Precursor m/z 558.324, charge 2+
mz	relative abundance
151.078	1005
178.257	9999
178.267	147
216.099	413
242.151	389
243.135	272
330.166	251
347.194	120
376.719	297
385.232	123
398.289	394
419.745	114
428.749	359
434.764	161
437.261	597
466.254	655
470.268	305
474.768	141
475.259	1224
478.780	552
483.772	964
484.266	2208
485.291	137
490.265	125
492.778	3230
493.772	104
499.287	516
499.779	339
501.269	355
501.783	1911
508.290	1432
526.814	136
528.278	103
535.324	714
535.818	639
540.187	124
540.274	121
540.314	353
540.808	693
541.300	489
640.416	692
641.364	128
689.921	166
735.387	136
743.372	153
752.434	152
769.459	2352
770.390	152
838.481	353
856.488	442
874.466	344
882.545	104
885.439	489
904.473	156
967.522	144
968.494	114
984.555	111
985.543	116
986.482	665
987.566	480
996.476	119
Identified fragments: 347.194 (y3 +SQI), 874.466 (y7), 398.289 (b3 +KIR), 640.416 (b5 +EL), 769.459 (b6 +E), 385.232 (b6++), 856.488 (b7 +S), 428.749 (b7++), 984.555 (b8 +Q), 492.778 (b8++), 242.151 (y2-H2O), 243.135 (y2-NH3), 330.166 (y3-NH3), 752.434 (b6-NH3), 376.719 (b6-NH3++), 838.481 (b7-H2O), 419.745 (b7-H2O++), 967.522 (b8-NH3), 483.772 (b8-H2O++), 484.266 (b8-NH3++), 528.278 (RELE internal)
Hits:
1) KIRELESQI, probability 0.99
Mods: none; Elemental formula: C48H86N14O16; Backbone bonds with an ion: 6 of 8; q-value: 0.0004; Precursor neutral mass: 1114.633 Da; Residues whose order the peaks leave open: K1-I2, E4-L5

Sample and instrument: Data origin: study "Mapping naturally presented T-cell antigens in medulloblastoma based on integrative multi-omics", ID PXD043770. The sample was sourced from Homo sapiens. The sample: material: brain tumor tissue; clinical group: medulloblastoma; extract: HLA class I immunoprecipitation (W6/32). Enzyme: none (no digestion step). The spectra come from Orbitrap Fusion Lumos, and fragmentation was by CID.